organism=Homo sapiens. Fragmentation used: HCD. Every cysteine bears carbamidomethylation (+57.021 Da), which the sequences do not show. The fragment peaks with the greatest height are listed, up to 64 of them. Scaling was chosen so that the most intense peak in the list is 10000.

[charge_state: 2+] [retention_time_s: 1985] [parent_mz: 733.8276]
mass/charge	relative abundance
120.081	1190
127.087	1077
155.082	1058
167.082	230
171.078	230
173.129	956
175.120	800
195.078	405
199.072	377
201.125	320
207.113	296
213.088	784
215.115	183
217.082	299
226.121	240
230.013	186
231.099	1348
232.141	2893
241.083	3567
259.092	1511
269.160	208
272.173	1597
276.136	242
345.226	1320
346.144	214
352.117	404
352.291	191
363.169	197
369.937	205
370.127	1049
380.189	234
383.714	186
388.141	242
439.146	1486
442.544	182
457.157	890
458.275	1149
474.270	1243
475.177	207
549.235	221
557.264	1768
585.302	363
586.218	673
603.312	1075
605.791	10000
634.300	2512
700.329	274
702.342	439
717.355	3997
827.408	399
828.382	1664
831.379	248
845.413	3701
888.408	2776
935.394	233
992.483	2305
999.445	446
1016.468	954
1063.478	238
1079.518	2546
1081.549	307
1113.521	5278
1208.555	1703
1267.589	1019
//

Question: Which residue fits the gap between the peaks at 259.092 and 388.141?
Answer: The residue mass of glutamate (E) is 129.043, which matches the gap of 129.049.

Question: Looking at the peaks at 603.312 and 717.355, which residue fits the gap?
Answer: The interval measures 114.043 and matches asparagine (N), residue mass 114.043.

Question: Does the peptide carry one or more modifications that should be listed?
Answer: No.

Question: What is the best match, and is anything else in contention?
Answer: EEESFQNEEIGR, confident, 99%

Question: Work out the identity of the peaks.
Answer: immonium F (120.08), y1 (175.12), int(ES-H2O) (199.07), y2-NH3 (215.12), int(ES) (217.08), a2 (231.10), y2 (232.14), b2-H2O (241.08), b2 (259.09), int(FQ) (276.14), y3 (345.23), int(SFQ) (363.17), b3-H2O (370.13), b3 (388.14), b4-H2O (457.16), y4 (474.27), y5-H2O (585.30), y5 (603.31), y6-NH3 (700.33), y6 (717.36), y7-H2O (827.41), y7-NH3 (828.38), y7 (845.41), y8 (992.48), y9 (1079.52), y10 (1208.56)

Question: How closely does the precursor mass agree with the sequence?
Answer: The expected m/z is 733.8233, making the error +5.8 ppm.

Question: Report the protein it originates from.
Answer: Spermatogenesis-associated protein 20 (SPATA20, Q8TB22), residues 117 to 128.

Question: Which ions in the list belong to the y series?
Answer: y1, y2, y3, y4, y5, y6, y7, y8, y9 and y10.